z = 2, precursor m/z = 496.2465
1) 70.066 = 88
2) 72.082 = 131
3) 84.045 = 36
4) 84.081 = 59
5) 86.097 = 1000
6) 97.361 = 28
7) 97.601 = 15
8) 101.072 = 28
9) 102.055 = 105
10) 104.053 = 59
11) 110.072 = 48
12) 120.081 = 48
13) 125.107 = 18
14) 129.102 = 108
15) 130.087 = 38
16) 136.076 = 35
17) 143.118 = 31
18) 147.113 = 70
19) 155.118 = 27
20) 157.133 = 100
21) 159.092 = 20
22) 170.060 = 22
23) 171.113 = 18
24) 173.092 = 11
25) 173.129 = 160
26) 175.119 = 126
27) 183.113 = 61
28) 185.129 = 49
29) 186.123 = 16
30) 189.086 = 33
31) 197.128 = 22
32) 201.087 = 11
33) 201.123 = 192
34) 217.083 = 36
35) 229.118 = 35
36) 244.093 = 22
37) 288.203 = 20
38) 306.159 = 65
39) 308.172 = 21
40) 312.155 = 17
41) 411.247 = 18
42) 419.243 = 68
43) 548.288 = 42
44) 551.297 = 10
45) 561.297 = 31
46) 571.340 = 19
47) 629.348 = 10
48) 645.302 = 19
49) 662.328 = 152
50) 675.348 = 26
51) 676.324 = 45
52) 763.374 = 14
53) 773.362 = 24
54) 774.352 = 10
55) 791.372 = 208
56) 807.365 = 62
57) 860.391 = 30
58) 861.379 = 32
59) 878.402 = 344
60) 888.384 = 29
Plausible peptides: {"LSENELMR": "very strong"}
Theoretical neutral mass: 990.4804 Da
Precursor error: -2.0 ppm
Cleavages seen: 7 of 7
Protein: Transcriptional regulator, GntR family (Pden_3072, A1B6K9)
Organism: Paracoccus denitrificans
Observed mass: 990.478 Da
Marked peaks:
84.045 → imm(E-H2O)
86.097 → imm(L/I)
102.055 → imm(E)
104.053 → imm(M)
173.129 → a2
175.119 → y1
183.113 → b2-H2O
189.086 → int(SE-CO)
201.123 → b2
217.083 → int(SE)
244.093 → int(EN)
306.159 → y2
312.155 → b3-H2O
419.243 → y3
548.288 → y4
645.302 → y5-NH3
662.328 → y5
773.362 → y6-H2O
774.352 → y6-NH3
791.372 → y6
860.391 → y7-H2O
861.379 → y7-NH3
878.402 → y7

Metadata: organism=Paracoccus denitrificans SD1. The sample: material: cells. The protease used was trypsin. Measured on Orbitrap Exploris 480 (HCD).